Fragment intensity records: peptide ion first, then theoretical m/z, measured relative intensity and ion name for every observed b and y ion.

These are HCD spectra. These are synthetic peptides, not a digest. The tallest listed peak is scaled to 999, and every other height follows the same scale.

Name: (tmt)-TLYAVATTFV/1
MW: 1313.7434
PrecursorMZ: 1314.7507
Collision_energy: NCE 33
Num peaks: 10
265.155 20 y2
331.218 200 b1
444.302 350 b2
607.365 579 b3
678.402 999 b4
777.471 789 b5
848.508 519 b6
949.556 230 b7
1050.603 60 b8
1197.672 20 b9

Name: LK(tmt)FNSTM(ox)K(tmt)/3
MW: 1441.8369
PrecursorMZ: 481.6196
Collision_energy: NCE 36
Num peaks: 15
236.178 10 b2^2
262.159 50 y2^2
312.683 90 y3^2
366.734 20 b4^2
376.276 859 y1
410.250 30 b5^2
471.349 999 b2
523.311 529 y2
618.418 290 b3
624.359 240 y3
665.384 10 y7^2
711.391 150 y4
732.461 240 b4
819.493 40 b5
825.434 30 y5

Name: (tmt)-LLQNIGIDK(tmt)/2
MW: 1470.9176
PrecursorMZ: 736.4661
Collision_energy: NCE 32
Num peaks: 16
343.254 589 b1
376.276 999 y1
456.338 549 b2
491.303 260 y2
584.397 350 b3
604.387 90 y3
661.408 699 y4
698.440 500 b4
774.492 240 y5
811.524 380 b5
868.545 200 b6
888.535 320 y6
981.629 160 b7
1016.594 330 y7
1096.656 519 b8
1129.678 400 y8

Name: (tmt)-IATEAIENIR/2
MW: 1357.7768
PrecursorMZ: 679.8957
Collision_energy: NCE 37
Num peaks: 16
175.119 460 y1
288.203 90 y2
343.254 430 b1
358.208 60 y6^2
402.246 310 y3
414.291 220 b2
515.339 110 b3
531.289 60 y4
644.382 470 b4
715.419 999 b5
828.503 290 b6
844.452 110 y7
945.500 220 y8
957.545 260 b7
1016.537 649 y9
1071.588 200 b8

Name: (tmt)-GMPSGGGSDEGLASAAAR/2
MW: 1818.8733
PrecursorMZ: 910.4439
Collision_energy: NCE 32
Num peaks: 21
175.119 360 y1
246.156 60 y2
287.192 320 b1
418.232 919 b2
475.262 80 y5
602.317 120 b4
701.831 110 y16^2
716.405 290 y8
767.352 80 y17^2
845.448 529 y9
860.413 110 b8
975.440 380 b9
1104.528 290 y12
1161.504 190 b11
1218.571 140 y14
1274.588 130 b12
1305.603 120 y15
1345.625 100 b13
1402.656 999 y16
1432.658 80 b14
1645.769 110 b17

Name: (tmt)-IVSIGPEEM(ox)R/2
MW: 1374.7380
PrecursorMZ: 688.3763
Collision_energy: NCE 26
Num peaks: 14
175.119 739 y1
322.154 360 y2
343.254 999 b1
442.323 689 b2
451.197 290 y3
529.355 320 b3
642.439 589 b4
699.460 519 b5
734.314 390 y6
925.556 509 b7
934.430 460 y8
1033.498 809 y9
1054.598 470 b8
1201.634 300 b9

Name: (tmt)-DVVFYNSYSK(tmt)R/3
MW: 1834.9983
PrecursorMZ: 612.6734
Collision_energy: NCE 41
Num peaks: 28
175.119 440 y1
266.692 20 y2^2
310.208 40 y3^2
345.197 699 b1
391.740 60 y4^2
435.256 50 y5^2
444.266 749 b2
492.277 40 y6^2
532.377 30 y2
543.334 999 b3
573.809 80 y7^2
619.409 50 y3
647.343 140 y8^2
690.402 749 b4
696.877 130 y9^2
746.411 190 y10^2
782.472 50 y4
831.451 110 b10^2
853.466 230 b5
869.504 90 y5
967.509 160 b6
983.547 150 y6
1054.541 60 b7
1146.610 190 y7
1217.604 30 b8
1293.679 230 y8
1304.636 30 b9
1392.747 70 y9

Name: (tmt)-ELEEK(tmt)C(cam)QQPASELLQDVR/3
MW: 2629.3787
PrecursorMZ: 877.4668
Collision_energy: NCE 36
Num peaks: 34
175.119 240 y1
274.187 999 y2
359.213 120 b1
389.214 30 y3
472.297 70 b2
517.273 40 y4
544.324 60 b5^2
601.339 90 b3
624.339 70 b6^2
630.357 50 y5
688.368 230 b7^2
730.382 110 b4
743.441 80 y6
752.398 430 b8^2
800.924 30 b9^2
836.442 130 b10^2
879.958 40 b11^2
944.480 160 b12^2
951.009 60 y14^2
959.516 90 y8
1001.022 120 b13^2
1015.531 40 y15^2
1030.553 70 y9
1057.564 60 b14^2
1080.052 20 y16^2
1121.593 20 b15^2
1127.605 460 y10
1136.594 60 y17^2
1179.107 190 b16^2
1228.641 80 b17^2
1255.664 50 y11
1383.723 30 y12
1503.788 50 b8
1543.753 40 y13

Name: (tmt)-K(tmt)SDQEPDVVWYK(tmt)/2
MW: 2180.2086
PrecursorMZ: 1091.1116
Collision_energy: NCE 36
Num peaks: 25
376.276 749 y1
539.339 749 y2
587.428 380 b1
629.838 559 b7^2
674.460 100 b2
679.372 400 b8^2
725.418 929 y3
728.906 380 b9^2
789.487 999 b3
821.946 60 b10^2
824.487 310 y4
917.546 220 b4
923.555 410 y5
1038.582 30 y6
1046.588 799 b5
1135.635 659 y7
1143.641 40 b6
1258.668 899 b7
1264.677 60 y8
1357.736 320 b8
1392.736 170 y9
1456.805 380 b9
1594.795 90 y11
1642.884 100 b10
1805.947 50 b11

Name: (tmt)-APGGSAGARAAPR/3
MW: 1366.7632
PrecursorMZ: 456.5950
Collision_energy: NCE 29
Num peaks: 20
175.119 180 y1
272.172 70 y2
301.207 290 b1
321.196 10 y6^2
343.209 60 y3
349.706 20 y7^2
385.225 30 y8^2
414.246 150 y4
455.282 30 b3
477.770 100 b9^2
485.762 40 y11^2
512.303 110 b4
513.288 80 b10^2
534.289 999 y12^2
548.807 270 b11^2
597.333 110 b12^2
599.335 230 b5
670.372 60 b6
727.394 70 b7
798.431 20 b8

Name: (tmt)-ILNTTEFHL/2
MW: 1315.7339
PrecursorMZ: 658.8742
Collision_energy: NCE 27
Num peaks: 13
269.161 629 y2
343.254 70 b1
416.229 230 y3
456.338 30 b2
545.272 30 y4
570.381 20 b3
593.327 999 b8^2
671.429 50 b4
772.477 70 b5
861.410 10 y7
901.519 480 b6
974.494 30 y8
1048.588 719 b7

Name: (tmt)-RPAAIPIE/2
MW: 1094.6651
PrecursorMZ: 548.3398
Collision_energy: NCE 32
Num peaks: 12
148.060 60 y1
261.145 100 y2
313.203 80 b4^2
358.197 549 y3
369.745 400 b5^2
386.271 80 b1
418.271 999 b6^2
471.281 30 y4
474.813 709 b7^2
625.398 120 b4
738.482 599 b5
948.619 30 b7

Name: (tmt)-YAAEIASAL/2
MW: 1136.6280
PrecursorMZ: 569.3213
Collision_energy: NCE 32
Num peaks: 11
132.102 90 y1
203.139 140 y2
290.171 40 y3
393.234 20 b1
464.271 40 b2
535.308 100 b3
664.350 999 b4
777.434 400 b5
848.472 210 b6
935.504 100 b7
1006.541 20 b8